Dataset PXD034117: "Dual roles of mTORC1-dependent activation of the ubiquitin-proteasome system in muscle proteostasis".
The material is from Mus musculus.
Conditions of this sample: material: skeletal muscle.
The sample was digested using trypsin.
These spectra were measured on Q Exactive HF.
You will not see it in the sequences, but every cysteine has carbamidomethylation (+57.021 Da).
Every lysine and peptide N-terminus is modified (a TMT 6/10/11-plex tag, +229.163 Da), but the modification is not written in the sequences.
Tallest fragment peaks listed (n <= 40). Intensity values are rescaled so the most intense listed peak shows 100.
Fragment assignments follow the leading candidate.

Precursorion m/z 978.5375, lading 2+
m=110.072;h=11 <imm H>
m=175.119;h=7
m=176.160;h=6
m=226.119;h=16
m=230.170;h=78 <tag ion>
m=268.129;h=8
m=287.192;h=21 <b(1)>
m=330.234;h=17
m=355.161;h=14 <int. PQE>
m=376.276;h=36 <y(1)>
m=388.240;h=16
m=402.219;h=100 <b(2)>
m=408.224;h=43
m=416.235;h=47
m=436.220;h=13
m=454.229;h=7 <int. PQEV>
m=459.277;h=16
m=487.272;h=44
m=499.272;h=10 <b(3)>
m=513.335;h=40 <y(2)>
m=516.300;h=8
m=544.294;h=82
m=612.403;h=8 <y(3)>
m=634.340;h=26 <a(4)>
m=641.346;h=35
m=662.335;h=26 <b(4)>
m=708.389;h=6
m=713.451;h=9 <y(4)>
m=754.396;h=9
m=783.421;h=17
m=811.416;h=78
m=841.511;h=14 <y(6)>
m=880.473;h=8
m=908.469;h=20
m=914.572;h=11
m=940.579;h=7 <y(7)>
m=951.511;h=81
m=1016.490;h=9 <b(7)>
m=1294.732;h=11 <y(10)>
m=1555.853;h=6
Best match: GDPYPQEVGATVHK - firm
Mods: only the fixed ones; Molecular formula: C82[13C]8H140N20[15N]2O26; Calculated monoisotopic mass: 1955.0518 Da; Precursor mass error: +4.4 ppm; Cleavages seen: 10 of 13; Species: Mus musculus